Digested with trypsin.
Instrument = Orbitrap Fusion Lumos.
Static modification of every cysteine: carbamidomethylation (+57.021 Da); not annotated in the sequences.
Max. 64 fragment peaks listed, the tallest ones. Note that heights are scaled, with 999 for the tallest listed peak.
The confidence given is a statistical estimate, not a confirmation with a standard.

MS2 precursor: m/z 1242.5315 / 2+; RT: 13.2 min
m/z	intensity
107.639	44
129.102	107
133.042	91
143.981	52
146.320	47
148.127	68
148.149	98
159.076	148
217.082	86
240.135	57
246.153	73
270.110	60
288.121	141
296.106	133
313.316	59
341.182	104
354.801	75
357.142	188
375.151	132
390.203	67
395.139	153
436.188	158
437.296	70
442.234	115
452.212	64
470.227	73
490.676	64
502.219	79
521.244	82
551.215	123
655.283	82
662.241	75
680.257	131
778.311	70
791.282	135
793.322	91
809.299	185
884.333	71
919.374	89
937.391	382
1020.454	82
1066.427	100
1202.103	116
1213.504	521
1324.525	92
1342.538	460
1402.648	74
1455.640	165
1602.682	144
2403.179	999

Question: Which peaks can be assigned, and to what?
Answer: 436.188 is y3, 551.215 is y4, 680.257 is y5, 809.299 is y6, 937.391 is y7, 1066.427 is y8, 1213.504 is y9, 1342.538 is y10, 1455.640 is y11, 1602.682 is y12, 159.076 is b2, 288.121 is b3, 375.151 is b4, 129.102 is y1-H2O, 662.241 is y5-H2O, 791.282 is y6-H2O, 919.374 is y7-H2O, 1324.525 is y10-H2O, 270.110 is b3-H2O, 357.142 is b4-H2O, 470.227 is b5-H2O, 793.322 is b7-H2O, 217.082 is int(ES), 390.203 is int(FIE), 395.139 is int(CYA), 133.042 is immonium C(cam)

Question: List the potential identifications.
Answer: TGESLCYAFIEFEKEEDCEK
Probability: 99%
Could also be: none in contention

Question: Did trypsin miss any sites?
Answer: n = 1; after K14.

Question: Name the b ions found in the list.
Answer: b2, b3 and b4.